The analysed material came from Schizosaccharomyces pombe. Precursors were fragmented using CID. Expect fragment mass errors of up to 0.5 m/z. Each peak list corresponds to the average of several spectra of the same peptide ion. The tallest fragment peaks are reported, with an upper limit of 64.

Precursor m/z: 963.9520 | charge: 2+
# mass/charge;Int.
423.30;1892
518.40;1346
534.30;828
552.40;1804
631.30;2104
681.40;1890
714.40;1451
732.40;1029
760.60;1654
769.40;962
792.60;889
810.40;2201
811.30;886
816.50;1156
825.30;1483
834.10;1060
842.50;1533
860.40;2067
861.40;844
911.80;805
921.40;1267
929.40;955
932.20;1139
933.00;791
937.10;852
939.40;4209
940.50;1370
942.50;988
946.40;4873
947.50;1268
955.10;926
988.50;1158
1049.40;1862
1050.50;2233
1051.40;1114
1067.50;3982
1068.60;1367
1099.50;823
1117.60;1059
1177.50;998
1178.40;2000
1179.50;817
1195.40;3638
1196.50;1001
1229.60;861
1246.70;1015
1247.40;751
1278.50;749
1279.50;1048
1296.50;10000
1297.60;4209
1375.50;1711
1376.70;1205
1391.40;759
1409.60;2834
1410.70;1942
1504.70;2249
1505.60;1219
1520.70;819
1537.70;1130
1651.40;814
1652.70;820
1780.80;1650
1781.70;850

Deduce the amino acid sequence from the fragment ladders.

The 2+ precursor at m/z 963.9520 corresponds to a neutral mass of 1925.889 Da.

y ions, from the C-terminus, starting at water plus a proton (19.018):
y ion 423.30: +404.28 = an unassigned stretch
y ion 552.40: +129.10 = E
y ion 681.40: +129.00 = E
y ion 810.40: +129.00 = E
y ion 939.40: +129.00 = E
y ion 1067.50: +128.10 = K/Q
y ion 1195.40: +127.90 = K/Q
y ion 1296.50: +101.10 = T
y ion 1409.60: +113.10 = L/I
y ion 1537.70: +128.10 = K/Q
From the last y ion to the whole peptide (MH+): 389.20 = an unassigned stretch

Start at 1.007 (a proton) and follow the b series from the N-terminus:
b ion 518.40: +517.39 = an unassigned stretch
b ion 631.30: +112.90 = L/I
b ion 732.40: +101.10 = T
b ion 860.40: +128.00 = K/Q
b ion 988.50: +128.10 = K/Q
b ion 1117.60: +129.10 = E
b ion 1246.70: +129.10 = E
b ion 1375.50: +128.80 = E
b ion 1504.70: +129.20 = E
b ion 1780.80: +276.10 = a gap (could be E + F, or E + M(+15.99), or L/I + Y, in either order)
Final b -> MH+ less water: 128.09 = K/Q

Result: {389.20}(K/Q)LT(K/Q)(K/Q)EEEE{276.10}(K/Q), incomplete where a mass is shown. Any L could be I.

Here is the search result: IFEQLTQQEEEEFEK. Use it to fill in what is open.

IFE accounts for the 389.20 gap (calc. 389.195).
FE accounts for the 276.10 gap (calc. 276.111).
Total: 1925.889 Da calculated, 1925.889 Da from the precursor.

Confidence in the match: firm, 99%
Peak assignments: y3 = 423.30 | b4 = 518.40 | y4-H2O or y8++ = 534.30 | y4 = 552.40 | b5 = 631.30 | y5 = 681.40 | b6-H2O = 714.40 | b6 = 732.40 | y12++ = 769.40 | y6 = 810.40 | y6 13C = 811.30 | y13++ = 834.10 | b7-H2O = 842.50 | b7 = 860.40 | b7 13C = 861.40 | y7-H2O = 921.40 | y7 = 939.40 | y7 13C = 940.50 | precursor-H2O++ = 955.10 | b8 = 988.50 | y8-H2O = 1049.40 | y8-NH3 = 1050.50 | y8-NH3 13C = 1051.40 | y8 = 1067.50 | y8 13C = 1068.60 | b9-H2O = 1099.50 | b9 = 1117.60 | y9-H2O = 1177.50 | y9-NH3 = 1178.40 | y9-NH3 13C = 1179.50 | y9 = 1195.40 | y9 13C = 1196.50 | b10-NH3 = 1229.60 | b10 = 1246.70 | y10-H2O = 1278.50 | y10-NH3 = 1279.50 | y10 = 1296.50 | y10 13C = 1297.60 | b11 = 1375.50 | b11 13C = 1376.70 | y11-H2O = 1391.40 | y11 = 1409.60 | y11 13C = 1410.70 | b12 = 1504.70 | b12 13C = 1505.60 | y12-NH3 = 1520.70 | y12 = 1537.70 | b14 = 1780.80 | b14 13C = 1781.70